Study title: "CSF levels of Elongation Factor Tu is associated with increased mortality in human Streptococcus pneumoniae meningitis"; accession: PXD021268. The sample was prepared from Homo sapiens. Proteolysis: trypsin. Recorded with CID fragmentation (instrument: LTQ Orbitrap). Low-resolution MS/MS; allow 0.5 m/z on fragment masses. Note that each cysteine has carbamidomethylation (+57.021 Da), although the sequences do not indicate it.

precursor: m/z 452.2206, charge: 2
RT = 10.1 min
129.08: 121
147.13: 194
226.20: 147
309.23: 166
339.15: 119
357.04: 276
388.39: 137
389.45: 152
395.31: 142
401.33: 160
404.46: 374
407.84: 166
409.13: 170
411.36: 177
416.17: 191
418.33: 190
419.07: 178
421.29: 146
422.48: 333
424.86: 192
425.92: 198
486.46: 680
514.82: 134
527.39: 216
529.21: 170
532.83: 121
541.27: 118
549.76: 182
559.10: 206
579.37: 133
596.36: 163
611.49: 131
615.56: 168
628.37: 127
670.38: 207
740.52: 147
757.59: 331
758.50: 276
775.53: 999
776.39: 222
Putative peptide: KCEPLEK
Confidence: confident
Modifications: only the fixed ones
Calculated monoisotopic mass: 902.4532 Da
Mass error: -29.3 ppm
Matched intensity: 42%
Bond coverage: 6 of 6
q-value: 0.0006
Observed mass: 902.427 Da
Specificity: one end was not made by the enzyme
Stretches of unproven order: none
Annotated peaks: 147.13 y1, 388.39 y6^2, 389.45 y3, 401.33 b3-NH3, 418.33 b3, 486.46 y4, 611.49 b5-NH3, 615.56 y5, 628.37 b5, 740.52 b6-NH3, 757.59 b6, 775.53 y6, 776.39 y6 13C